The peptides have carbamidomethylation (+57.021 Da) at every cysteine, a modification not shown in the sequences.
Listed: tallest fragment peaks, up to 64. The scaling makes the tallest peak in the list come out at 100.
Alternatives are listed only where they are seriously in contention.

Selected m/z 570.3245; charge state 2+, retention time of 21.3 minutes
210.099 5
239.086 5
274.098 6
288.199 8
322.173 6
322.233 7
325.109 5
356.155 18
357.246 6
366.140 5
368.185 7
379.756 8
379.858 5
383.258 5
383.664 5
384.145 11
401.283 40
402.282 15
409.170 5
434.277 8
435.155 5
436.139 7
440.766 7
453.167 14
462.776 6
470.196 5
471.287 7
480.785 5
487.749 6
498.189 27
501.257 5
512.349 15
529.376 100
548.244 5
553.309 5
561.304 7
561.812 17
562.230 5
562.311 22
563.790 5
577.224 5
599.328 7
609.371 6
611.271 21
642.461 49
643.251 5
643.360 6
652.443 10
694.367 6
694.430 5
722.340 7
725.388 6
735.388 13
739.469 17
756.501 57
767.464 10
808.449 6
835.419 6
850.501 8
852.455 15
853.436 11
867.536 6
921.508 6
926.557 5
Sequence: [Glu->pyro-Glu]-ESGQNIKILR (prob. 75%)
Observed mass: 1138.634 Da
Peak annotations: 288.199 y2, 401.283 y3, 529.376 y4, 642.461 y5, 756.501 y6, 384.145 b4, 498.189 b5, 611.271 b6, 852.455 b8, 512.349 y4-17, 739.469 y6-17, 867.536 y7-17, 462.776 y8-17^2+, 366.140 b4-18, 722.340 b7-17, 835.419 b8-17, 356.155 a4, 470.196 a5, 561.812 precursor-17^2+, 562.311 precursor-17^2+ 13C

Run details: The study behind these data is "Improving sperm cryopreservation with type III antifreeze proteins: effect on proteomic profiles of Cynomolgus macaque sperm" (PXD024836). Digestion of the proteins employed trypsin. The instrument used was timsTOF Pro.